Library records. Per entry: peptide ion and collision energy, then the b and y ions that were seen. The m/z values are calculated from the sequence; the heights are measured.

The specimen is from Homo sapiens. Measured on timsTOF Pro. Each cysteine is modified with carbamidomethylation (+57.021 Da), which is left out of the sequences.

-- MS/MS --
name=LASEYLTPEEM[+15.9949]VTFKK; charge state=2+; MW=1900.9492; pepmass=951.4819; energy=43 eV
275.208 | 40 y2
401.203 | 57 b4
422.276 | 27 y3
523.324 | 34 y4
564.266 | 21 b5
622.392 | 64 y5
677.350 | 30 b6
769.428 | 14 y6
778.398 | 59 b7
898.470 | 24 y7
1027.513 | 19 y8
1124.566 | 100 y9
1225.613 | 24 y10
1338.697 | 28 y11
1501.761 | 23 y12

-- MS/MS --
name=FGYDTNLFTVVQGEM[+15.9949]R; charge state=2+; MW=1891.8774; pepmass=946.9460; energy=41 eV
322.154 | 37 y2
483.187 | 100 b4
508.218 | 62 y4
584.235 | 98 b5
636.277 | 79 y5
698.278 | 46 b6
735.345 | 54 y6
811.362 | 90 b7
834.414 | 75 y7
935.461 | 93 y8
958.430 | 55 b8
1059.478 | 65 b9
1082.530 | 67 y9
1158.547 | 51 b10
1195.614 | 65 y10
1257.615 | 70 b11
1309.657 | 61 y11
1525.732 | 38 y13

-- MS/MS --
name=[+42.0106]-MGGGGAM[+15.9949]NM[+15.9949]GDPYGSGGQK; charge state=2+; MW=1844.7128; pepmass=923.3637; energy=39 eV
231.080 | 29 b2
275.171 | 58 y2
288.101 | 23 b3
332.193 | 47 y3
345.123 | 34 b4
389.214 | 35 y4
402.144 | 60 b5
473.181 | 83 b6
476.246 | 59 y5
533.268 | 91 y6
620.217 | 31 b7
696.331 | 44 y7
734.260 | 38 b8
793.384 | 100 y8
881.295 | 74 b9
908.411 | 38 y9
965.432 | 35 y10
1053.343 | 15 b11
1112.468 | 28 y11
1150.396 | 50 b12
1226.511 | 51 y12
1313.459 | 24 b13
1373.546 | 35 y13
1457.513 | 42 b15
1514.534 | 15 b16

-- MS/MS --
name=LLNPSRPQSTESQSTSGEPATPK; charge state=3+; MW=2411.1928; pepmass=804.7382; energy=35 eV
341.218 | 30 b3
345.213 | 93 y3
513.303 | 44 y5
551.772 | 48 y11++
595.288 | 64 y12++
612.323 | 51 b11++
681.404 | 26 b6
699.367 | 30 y7
763.384 | 57 b14++
786.399 | 47 y8
887.447 | 24 y9
974.479 | 88 y10
987.972 | 50 y19++
1036.498 | 100 y20++
1085.025 | 47 b21++
1093.520 | 42 y21++
1189.570 | 53 y12

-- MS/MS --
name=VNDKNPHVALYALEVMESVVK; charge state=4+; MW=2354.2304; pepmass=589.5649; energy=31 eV
246.181 | 61 y2
329.146 | 76 b3
403.201 | 100 b7++
432.282 | 77 y4
452.735 | 72 b8++
488.254 | 11 b9++
544.796 | 89 b10++
561.324 | 68 y5
571.283 | 27 b5
626.328 | 55 b11++
634.334 | 73 y11++
692.365 | 53 y6
782.910 | 64 b14++
791.433 | 88 y7
805.395 | 67 b7
920.476 | 11 y8
975.501 | 40 b9

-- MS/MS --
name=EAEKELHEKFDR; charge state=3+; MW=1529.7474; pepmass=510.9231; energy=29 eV
290.146 | 18 y2
330.130 | 16 b3
416.209 | 26 y6++
419.209 | 14 b7++
437.214 | 19 y3
458.225 | 7 b4
472.751 | 26 y7++
483.730 | 25 b8++
537.272 | 100 y8++
547.777 | 20 b9++
565.309 | 50 y4
587.267 | 14 b5
601.320 | 24 y9++
665.841 | 56 y10++
678.825 | 12 b11++
694.352 | 34 y5
700.351 | 22 b6
701.360 | 14 y11++
831.411 | 13 y6
837.410 | 21 b7
944.495 | 34 y7
1073.537 | 9 y8
1201.632 | 19 y9

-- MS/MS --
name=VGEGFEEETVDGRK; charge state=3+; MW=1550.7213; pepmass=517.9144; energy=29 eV
238.135 | 5 y4++
286.140 | 9 b3
287.669 | 6 y5++
303.214 | 4 y2
338.193 | 9 y6++
343.161 | 4 b4
360.235 | 59 y3
402.714 | 6 y7++
467.235 | 13 y8++
475.262 | 88 y4
490.230 | 5 b5
531.757 | 21 y9++
574.331 | 60 y5
605.291 | 18 y10++
619.272 | 4 b6
633.802 | 12 y11++
675.378 | 100 y6
698.323 | 19 y12++
703.315 | 3 b13++
726.834 | 62 y13++
748.315 | 6 b7
804.421 | 45 y7
877.357 | 1 b8
933.464 | 57 y8
978.405 | 3 b9
1062.506 | 36 y9
1077.474 | 2 b10
1209.575 | 4 y10
1266.596 | 2 y11

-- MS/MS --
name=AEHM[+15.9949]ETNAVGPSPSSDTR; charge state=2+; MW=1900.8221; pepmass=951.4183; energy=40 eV
338.146 | 77 b3
485.181 | 40 b4
614.224 | 100 b5
662.310 | 76 y6
715.272 | 28 b6
829.315 | 16 b7
846.395 | 80 y8
903.417 | 51 y9
999.420 | 46 b9
1073.522 | 53 y11
1187.565 | 28 y12
1240.526 | 28 b12
1288.613 | 37 y13

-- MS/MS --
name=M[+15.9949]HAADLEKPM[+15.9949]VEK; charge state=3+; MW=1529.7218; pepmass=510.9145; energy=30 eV
276.155 | 100 y2
285.102 | 50 b2
310.160 | 65 y5++
356.139 | 81 b3
374.207 | 61 y6++
375.224 | 25 y3
427.176 | 60 b4
495.270 | 45 y8++
522.259 | 27 y4
542.203 | 48 b5
552.784 | 50 y9++
588.302 | 59 y10++
619.312 | 75 y5
623.821 | 75 y11++
628.294 | 15 b11++
655.287 | 35 b6
692.350 | 37 y12++
747.407 | 25 y6
784.329 | 23 b7
1104.561 | 34 y9

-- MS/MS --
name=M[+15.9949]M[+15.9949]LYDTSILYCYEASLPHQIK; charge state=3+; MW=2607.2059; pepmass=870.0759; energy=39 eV
260.197 | 27 y2
295.078 | 32 b2
311.687 | 44 y5++
388.255 | 44 y3
408.162 | 34 b3
447.264 | 53 y8++
511.785 | 27 y9++
525.314 | 21 y4
571.225 | 37 b4
593.317 | 33 y10++
622.367 | 100 y5
673.332 | 23 y11++
686.252 | 21 b5
735.451 | 32 y6
754.864 | 29 y12++
787.300 | 47 b6
811.406 | 22 y13++
822.483 | 16 y7
867.948 | 21 y14++
874.332 | 12 b7
893.520 | 25 y8
961.988 | 22 y16++
987.416 | 16 b8
1019.501 | 31 y17++
1022.563 | 21 y9
1100.500 | 4 b9
1101.033 | 32 y18++
1110.986 | 19 b18++
1157.575 | 5 y19++
1185.626 | 24 y10
1263.564 | 6 b10
1345.657 | 25 y11
1508.720 | 4 y12

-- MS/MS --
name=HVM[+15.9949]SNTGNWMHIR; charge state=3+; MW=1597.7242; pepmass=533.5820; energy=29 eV
237.135 | 82 b2
288.203 | 87 y2
384.170 | 89 b3
425.262 | 83 y3
457.227 | 62 y7++
471.202 | 61 b4
556.302 | 20 y4
585.245 | 33 b5
686.293 | 35 b6
742.382 | 100 y5
743.314 | 32 b7
856.425 | 9 y6
857.357 | 29 b8
913.446 | 8 y7
1014.494 | 16 y8
1043.436 | 43 b9

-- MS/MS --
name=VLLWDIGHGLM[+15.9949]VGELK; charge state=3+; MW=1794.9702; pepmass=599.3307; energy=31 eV
213.160 | 78 b2
260.197 | 82 y2
446.261 | 13 y4
500.268 | 38 y9++
528.779 | 60 y10++
545.329 | 45 y5
585.321 | 61 y11++
642.834 | 100 y12++
692.365 | 28 y6
704.376 | 67 b13++
735.874 | 100 y13++
792.416 | 75 y14++
848.958 | 60 y15++
862.470 | 59 y8
999.529 | 62 y9
1284.662 | 26 y12

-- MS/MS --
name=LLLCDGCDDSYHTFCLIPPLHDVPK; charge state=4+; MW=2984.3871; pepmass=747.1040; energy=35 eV
227.175 | 82 b2
244.166 | 35 y2
340.259 | 20 b3
343.234 | 21 y3
403.232 | 23 y7++
451.758 | 82 y8++
458.261 | 27 y4
500.290 | 5 b4
508.300 | 23 y9++
595.320 | 18 y5
615.317 | 21 b5
672.339 | 16 b6
708.404 | 13 y6
718.392 | 4 y12++
805.457 | 42 y7
832.369 | 20 b7
837.445 | 18 y14++
849.350 | 25 b14++
902.509 | 100 y8
929.366 | 24 b15++
947.396 | 5 b8
985.908 | 20 b16++
1015.594 | 10 y9
1062.423 | 18 b9
1077.520 | 25 y18++
1128.678 | 8 y10
1157.535 | 19 y19++
1186.046 | 25 y20++
1243.559 | 25 y21++
1323.575 | 13 y22++